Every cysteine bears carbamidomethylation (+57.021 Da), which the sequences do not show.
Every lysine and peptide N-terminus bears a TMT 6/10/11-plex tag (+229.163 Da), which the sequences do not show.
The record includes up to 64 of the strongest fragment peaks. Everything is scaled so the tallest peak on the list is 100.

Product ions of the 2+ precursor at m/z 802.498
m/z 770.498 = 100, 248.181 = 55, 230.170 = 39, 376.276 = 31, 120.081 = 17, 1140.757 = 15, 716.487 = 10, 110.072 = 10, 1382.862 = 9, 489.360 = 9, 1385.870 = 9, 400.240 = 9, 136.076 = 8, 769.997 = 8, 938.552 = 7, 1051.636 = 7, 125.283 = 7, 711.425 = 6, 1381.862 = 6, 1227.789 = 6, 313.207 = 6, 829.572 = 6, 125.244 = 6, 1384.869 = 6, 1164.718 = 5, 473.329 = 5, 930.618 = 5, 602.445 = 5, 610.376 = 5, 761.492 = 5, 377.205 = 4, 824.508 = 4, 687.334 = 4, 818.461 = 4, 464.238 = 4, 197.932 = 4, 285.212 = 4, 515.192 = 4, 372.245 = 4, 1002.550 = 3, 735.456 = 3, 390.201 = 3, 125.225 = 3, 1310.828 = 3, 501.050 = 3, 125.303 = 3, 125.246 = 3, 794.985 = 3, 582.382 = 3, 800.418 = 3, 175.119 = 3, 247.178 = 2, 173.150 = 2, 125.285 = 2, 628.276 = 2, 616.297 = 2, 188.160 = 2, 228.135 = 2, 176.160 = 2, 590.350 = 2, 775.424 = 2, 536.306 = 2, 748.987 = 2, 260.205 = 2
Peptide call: M(ox)SPLTINLIK, probability 0.99
PTMs: oxidation on M1
Elemental formula: C67[13C]8H132N14[15N]2O19S
Calculated mass: 1602.9784 Da
Explained intensity: 54%
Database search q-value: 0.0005
Protein: Oligomycin sensitivity conferral protein (A0A8C5F8Y0)
Location: 74-83
Neutral mass: 1602.981 Da
Explained peaks:
- y1, 376.276
- y2, 489.360
- y3, 602.445
- y4, 716.487
- y5, 829.572
- y6, 930.618
- y8, 1140.757
- y9, 1227.789
- b1, 377.205
- b2, 464.238
- b5, 775.424
- b7, 1002.550
- b2-CH4SO, 400.240
- b4-CH4SO, 610.376
- b5-CH4SO, 711.425
- b6-CH4SO, 824.508
- b7-CH4SO, 938.552
- b8-CH4SO, 1051.636
- b9-CH4SO, 1164.718
- precursor-CH4SO^2+, 770.498
- whole tag, 230.170

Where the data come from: The sample comes from Gadus morhua. Conditions of this sample: material: liver. Digestion: trypsin. Spectra were recorded on Q Exactive using HCD fragmentation.